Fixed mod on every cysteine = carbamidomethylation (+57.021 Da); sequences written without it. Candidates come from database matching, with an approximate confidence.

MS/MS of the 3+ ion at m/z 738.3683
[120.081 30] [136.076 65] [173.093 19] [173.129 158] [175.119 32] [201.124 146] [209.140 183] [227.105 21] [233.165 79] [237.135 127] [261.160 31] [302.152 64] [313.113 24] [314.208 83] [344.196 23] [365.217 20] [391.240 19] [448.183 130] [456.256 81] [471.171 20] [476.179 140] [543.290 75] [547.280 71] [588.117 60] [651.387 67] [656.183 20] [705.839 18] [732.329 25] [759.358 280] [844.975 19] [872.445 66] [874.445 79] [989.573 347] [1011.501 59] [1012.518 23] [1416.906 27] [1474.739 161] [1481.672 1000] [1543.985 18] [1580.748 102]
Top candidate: SLLFTAVPEEDHSMISPPSR (0.90)
PTMs: none; Intensity explained: 51%; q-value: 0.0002; Protein match: Uncharacterized protein LOC113491934 (LOC113491934, A0A7E5V9J2); Location: 285-304; Taxon: Trichoplusia ni; Order taken from the database: S1-L2, F4-A6, P8-D11, S13-I15, P17-S19
Annotated peaks:
1481.672 y13
173.129 a2
201.124 b2
1580.748 y14
314.208 b3
456.256 y4
233.165 internal-LF-CO
874.445 y8
543.290 y5
1011.501 y9
175.119 y1
261.160 internal-LF
120.081 imm(F)
732.329 y13-H2O^2
227.105 internal-PE
471.171 internal-PEED
173.093 internal-TA

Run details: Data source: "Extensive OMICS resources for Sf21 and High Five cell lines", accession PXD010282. Organisms in this study: Spodoptera frugiperda and Trichoplusia ni. Cleavage enzyme: trypsin. Multiply charged fragments may be listed at their singly charged m/z, since the data were charge-deconvoluted.